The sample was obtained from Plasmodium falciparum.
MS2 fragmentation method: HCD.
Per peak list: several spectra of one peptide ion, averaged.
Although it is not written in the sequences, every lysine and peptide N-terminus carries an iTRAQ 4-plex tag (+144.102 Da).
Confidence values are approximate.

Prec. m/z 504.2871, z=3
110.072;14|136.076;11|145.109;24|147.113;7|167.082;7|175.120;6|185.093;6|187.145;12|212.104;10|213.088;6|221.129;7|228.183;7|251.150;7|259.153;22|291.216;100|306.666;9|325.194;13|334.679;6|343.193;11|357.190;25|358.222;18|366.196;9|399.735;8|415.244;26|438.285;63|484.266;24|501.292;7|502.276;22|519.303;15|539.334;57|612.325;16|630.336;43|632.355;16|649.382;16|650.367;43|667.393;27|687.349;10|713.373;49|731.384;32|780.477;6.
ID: NVGSQTLQTFK
ID confidence: 99%
Not ruled out: none
Modified residues: only the fixed ones
Matched intensity: 74%
Backbone bonds with an ion: 10 of 10
Residues the ladder does not order: none
Ion assignments:
- 291.216: y1
- 438.285: y2
- 539.334: y3
- 667.393: y4
- 780.477: y5
- 259.153: b1
- 358.222: b2
- 415.244: b3
- 502.276: b4
- 630.336: b5
- 731.384: b6
- 649.382: y4-H2O
- 650.367: y4-NH3
- 325.194: y4-H2O²⁺
- 484.266: b4-H2O
- 612.325: b5-H2O
- 713.373: b6-H2O
- 145.109: whole tag